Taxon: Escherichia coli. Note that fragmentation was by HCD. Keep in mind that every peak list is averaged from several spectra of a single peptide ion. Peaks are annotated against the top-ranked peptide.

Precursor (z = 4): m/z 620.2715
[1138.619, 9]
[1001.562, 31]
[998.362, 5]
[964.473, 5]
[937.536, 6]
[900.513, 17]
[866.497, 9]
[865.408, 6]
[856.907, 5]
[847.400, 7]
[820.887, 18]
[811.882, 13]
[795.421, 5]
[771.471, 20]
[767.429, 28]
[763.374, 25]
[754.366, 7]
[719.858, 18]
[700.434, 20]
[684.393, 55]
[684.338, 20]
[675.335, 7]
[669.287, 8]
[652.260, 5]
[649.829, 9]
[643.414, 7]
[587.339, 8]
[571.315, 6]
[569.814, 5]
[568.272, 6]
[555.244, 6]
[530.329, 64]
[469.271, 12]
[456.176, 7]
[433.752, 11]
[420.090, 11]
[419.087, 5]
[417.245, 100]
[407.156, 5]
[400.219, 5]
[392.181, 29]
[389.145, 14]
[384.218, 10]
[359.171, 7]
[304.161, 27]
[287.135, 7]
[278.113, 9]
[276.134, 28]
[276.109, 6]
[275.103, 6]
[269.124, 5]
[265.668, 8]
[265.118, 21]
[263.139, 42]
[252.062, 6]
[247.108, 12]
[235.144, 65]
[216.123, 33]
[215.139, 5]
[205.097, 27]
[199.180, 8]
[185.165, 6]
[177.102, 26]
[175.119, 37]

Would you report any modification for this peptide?
Yep: phosphorylation on S10 and carbamidomethylation on C11.

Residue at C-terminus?
It is arginine (R).

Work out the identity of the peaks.
y1	175.12
y2	304.16
y3	417.25
y4	530.33
y4++	265.67
y5	643.41
y6	700.43
y7	771.47
y8	900.51
y9	1001.56
y10	1138.62
y10++	569.81
y11++	649.83
b2	263.14
b3	392.18
b4	555.24
b5	669.29
y2-NH3	287.14
y3-NH3	400.22
y12-H3PO4++	684.34
y13-H3PO4++	719.86
y14-H3PO4++	763.37
y15-H3PO4++	820.89
b5-NH3	652.26
a2	235.14
YN internal	278.11
EYN-H2O internal	389.15
EYN internal	407.16
YEY internal	456.18

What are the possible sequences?
VYEYNADSAS(ph)C(cam)HTEAGLILER
Confidence in the match: 95%
Alternative assignments: none

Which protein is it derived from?
Bifunctional glutathionylspermidine synthetase/amidase (gss, P0AES0), residues 328 to 348.

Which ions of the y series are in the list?
y1, y2, y3, y4, y5, y6, y7, y8, y9, y10 and y11.